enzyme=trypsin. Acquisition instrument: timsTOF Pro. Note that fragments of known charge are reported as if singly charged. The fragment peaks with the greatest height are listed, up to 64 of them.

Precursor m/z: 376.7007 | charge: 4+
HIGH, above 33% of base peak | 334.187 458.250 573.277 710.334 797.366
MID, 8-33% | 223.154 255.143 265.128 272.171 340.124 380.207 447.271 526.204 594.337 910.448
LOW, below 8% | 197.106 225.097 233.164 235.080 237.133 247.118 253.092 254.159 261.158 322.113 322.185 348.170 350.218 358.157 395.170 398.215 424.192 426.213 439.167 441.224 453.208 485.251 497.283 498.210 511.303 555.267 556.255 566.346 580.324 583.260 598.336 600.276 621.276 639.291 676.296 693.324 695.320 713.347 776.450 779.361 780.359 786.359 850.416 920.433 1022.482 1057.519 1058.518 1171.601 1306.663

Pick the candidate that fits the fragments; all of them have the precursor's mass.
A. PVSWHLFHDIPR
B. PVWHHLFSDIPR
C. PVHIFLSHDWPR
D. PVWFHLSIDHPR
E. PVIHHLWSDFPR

It is C, PVHIFLSHDWPR.

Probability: 0.99
Peak identities:
ion	m/z
int(SH)	225.097
int(IF-CO)	233.164
int(VH)	237.133
int(HD)	253.092
y2-H2O	254.159
y2-NH3	255.143
int(IF)	261.158
y2	272.171
int(SHD-H2O)	322.113
b3	334.187
int(SHD)	340.124
int(VHI)	350.218
int(HIF)	398.215
y3-NH3	441.224
b4	447.271
int(LSHD)	453.208
y3	458.250
int(FLSH)	485.251
int(VHIF)	497.283
int(HIFL)	511.303
int(SHDW)	526.204
y4-H2O	555.267
y4-NH3	556.255
a5	566.346
y4	573.277
b5	594.337
y5	710.334
b7-H2O	776.450
y6-H2O	779.361
y6	797.366
y7	910.448
y8	1057.519
y8 isotope	1058.518